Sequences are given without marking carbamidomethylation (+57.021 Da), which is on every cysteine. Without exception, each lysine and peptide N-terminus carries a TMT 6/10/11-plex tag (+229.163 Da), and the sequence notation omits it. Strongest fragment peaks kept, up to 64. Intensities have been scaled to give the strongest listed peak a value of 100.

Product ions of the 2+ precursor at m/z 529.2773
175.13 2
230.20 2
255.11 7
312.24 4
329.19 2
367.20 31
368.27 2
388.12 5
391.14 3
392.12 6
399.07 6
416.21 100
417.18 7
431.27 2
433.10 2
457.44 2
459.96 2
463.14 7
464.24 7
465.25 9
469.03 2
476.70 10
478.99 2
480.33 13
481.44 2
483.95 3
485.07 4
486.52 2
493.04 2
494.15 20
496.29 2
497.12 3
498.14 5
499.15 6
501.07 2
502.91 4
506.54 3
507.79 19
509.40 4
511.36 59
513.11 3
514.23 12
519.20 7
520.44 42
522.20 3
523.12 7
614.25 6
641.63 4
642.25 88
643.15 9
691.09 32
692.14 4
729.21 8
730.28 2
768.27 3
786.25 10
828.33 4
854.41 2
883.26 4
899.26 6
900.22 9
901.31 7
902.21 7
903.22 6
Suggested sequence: GEPESGPR (confident, 98%)
Formula: C41[13C]4H73N12[15N]O16
Calculated monoisotopic mass: 1056.5403 Da
Precursor error: -0.2 ppm
Matched intensity: 43%
Backbone bonds with an ion: 4 of 7
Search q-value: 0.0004
Observed mass: 1056.540 Da
Residues whose order the peaks leave open: G1-E2, P3-S5
Annotated peaks: y1 (175.13) | y2-17 (255.11) | y3 (329.19) | a2 (388.12) | b2 or y4 (416.21) | precursor-18^2 (520.44) | a4 (614.25) | y6 (642.25) | y6 iso1 (643.15) | b5 (729.21) | b5 iso1 (730.28) | b6-18 (768.27) | b6 (786.25)

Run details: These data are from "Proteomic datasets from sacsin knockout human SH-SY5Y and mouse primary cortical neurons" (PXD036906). Origin (species): Mus musculus. The study asks how loss of sacsin, the protein mutated in the inherited cerebellar ataxia ARSACS, causes cellular deficits. Sacsin knockout and wild type human SH-SY5Y cells and mouse primary cortical neurons were profiled by proteome, phosphoproteome, kinome and surfaceome analyses. The single run here is a TMT-multiplexed primary neuron proteome search result that combines both genotypes. Protein cleavage by trypsin. The spectra were recorded with CID fragmentation. Expect fragment mass errors of up to 0.5 m/z.